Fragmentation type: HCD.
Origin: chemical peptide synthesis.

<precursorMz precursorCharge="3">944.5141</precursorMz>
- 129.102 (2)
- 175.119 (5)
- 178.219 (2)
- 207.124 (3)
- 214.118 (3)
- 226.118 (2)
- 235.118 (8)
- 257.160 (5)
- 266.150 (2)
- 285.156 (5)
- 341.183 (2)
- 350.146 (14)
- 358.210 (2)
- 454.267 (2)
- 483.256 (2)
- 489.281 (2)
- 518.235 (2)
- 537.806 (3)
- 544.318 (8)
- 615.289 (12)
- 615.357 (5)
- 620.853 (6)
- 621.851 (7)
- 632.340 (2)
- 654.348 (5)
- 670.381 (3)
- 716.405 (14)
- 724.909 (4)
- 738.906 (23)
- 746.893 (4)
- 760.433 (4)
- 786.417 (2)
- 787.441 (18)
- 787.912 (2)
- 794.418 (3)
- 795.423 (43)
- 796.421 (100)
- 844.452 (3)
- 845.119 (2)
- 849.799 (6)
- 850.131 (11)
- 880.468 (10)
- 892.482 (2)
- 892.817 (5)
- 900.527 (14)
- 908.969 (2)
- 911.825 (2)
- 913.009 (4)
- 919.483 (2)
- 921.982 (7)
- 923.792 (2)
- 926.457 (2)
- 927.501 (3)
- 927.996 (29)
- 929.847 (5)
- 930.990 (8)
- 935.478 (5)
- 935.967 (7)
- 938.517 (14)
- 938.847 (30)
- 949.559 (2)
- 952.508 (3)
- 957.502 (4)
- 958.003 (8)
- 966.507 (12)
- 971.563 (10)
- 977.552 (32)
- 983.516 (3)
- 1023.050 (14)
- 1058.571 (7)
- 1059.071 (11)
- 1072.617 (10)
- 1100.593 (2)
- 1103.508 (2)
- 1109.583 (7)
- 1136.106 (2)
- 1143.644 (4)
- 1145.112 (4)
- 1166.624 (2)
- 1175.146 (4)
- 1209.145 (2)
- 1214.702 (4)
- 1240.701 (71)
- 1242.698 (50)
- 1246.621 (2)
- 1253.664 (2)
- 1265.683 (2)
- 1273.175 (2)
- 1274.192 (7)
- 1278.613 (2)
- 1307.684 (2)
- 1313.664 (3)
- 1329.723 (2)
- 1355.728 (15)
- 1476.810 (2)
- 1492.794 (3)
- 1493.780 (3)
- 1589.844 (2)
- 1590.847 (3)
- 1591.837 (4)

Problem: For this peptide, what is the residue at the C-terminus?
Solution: Arginine, R.

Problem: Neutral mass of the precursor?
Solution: Taking the proton mass 1.00728 off the m/z and then multiplying by 3 gives 2830.520 Da.

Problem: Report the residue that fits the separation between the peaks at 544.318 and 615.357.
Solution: Taking the difference yields 71.039, in agreement with alanine (A), residue mass 71.037.

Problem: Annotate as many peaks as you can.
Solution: [(175.119, "y1 +R"), (544.318, "y5"), (615.357, "y6 +A"), (716.405, "y7 +T"), (787.441, "y8 +A"), (900.527, "y9 +L"), (971.563, "y10 +A"), (1072.617, "y11 +T"), (1143.644, "y12 +A"), (1240.701, "y13 +P"), (620.853, "y13++"), (1355.728, "y14 +D"), (1492.794, "y15 +H"), (746.893, "y15++"), (1589.844, "y16 +P"), (795.423, "y16++"), (927.996, "y19++ +PPA"), (1175.146, "y23++"), (1274.192, "y25++ +PT"), (892.482, "y27+++ +GA"), (214.118, "b3 +VGG"), (285.156, "b4 +A"), (483.256, "b6 +PT"), (977.552, "b10"), (489.281, "b10++"), (537.806, "b11++ +P"), (1242.698, "b13 +PA"), (621.851, "b13++"), (670.381, "b14++ +P"), (1476.810, "b15 +H"), (738.906, "b15++"), (1591.837, "b16 +D"), (796.421, "b16++"), (880.468, "b18++ +PA"), (930.990, "b19++ +T"), (966.507, "b20++ +A"), (1023.050, "b21++ +L"), (1058.571, "b22++ +A"), (786.417, "y16-H2O++"), (919.483, "y19-NH3++"), (983.516, "y20-NH3++"), (1166.624, "y23-NH3++"), (1265.683, "y25-NH3++"), (787.912, "b16-NH3++"), (921.982, "b19-H2O++"), (957.502, "b20-H2O++"), (958.003, "b20-NH3++"), (1136.106, "b24-NH3++"), (129.102, "a2"), (257.160, "a4"), (949.559, "a10"), (1214.702, "a13"), (938.517, "prec-H2O+++"), (938.847, "prec-NH3+++"), (207.124, "internal PH-CO"), (226.118, "internal QP"), (235.118, "internal PH"), (266.150, "internal PPA"), (341.183, "internal PATA"), (350.146, "internal PHD"), (454.267, "internal PATAL"), (518.235, "internal PAPHD"), (615.289, "internal PPAPHD"), (892.817, "y27+++ isotope"), (1059.071, "b22++ isotope"), (1590.847, "y16 isotope")]

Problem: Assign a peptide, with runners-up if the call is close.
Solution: VGGAPTPRLQPPAPHDPATALATAGAQLR - very high, 99%